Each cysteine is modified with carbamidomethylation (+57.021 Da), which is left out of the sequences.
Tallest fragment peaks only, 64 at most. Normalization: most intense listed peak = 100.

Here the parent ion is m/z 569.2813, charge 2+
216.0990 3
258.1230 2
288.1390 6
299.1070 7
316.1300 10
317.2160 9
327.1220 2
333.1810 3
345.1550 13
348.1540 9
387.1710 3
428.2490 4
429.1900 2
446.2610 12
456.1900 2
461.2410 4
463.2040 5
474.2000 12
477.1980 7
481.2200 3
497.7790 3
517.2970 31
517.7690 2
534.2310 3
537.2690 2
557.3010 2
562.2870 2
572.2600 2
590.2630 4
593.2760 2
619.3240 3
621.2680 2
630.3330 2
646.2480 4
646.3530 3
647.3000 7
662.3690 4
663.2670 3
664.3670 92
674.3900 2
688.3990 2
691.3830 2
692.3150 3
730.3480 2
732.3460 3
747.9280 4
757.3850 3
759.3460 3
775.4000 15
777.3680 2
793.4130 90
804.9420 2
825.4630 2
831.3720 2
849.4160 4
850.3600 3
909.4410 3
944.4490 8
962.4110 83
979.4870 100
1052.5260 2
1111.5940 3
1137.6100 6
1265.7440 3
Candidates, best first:
  SAWEFAELGK | 0.99
Calculated monoisotopic mass: 1136.5502 Da
Interpreted peaks: 317.2160 -> y3 | 446.2610 -> y4 | 517.2970 -> y5 | 664.3670 -> y6 | 793.4130 -> y7 | 979.4870 -> y8 | 345.1550 -> b3 | 474.2000 -> b4 | 621.2680 -> b5 | 692.3150 -> b6 | 428.2490 -> y4-H2O | 646.3530 -> y6-H2O | 775.4000 -> y7-H2O | 456.1900 -> b4-H2O | 593.2760 -> a5 | 258.1230 -> internal AW | 316.1300 -> internal WE | 348.1540 -> internal EFA | 461.2410 -> internal FAEL | 477.1980 -> internal EFAE | 534.2310 -> internal AWEF

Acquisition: Sample: Flavobacterium johnsoniae. Digested with trypsin. Instrument of acquisition: timsTOF Pro.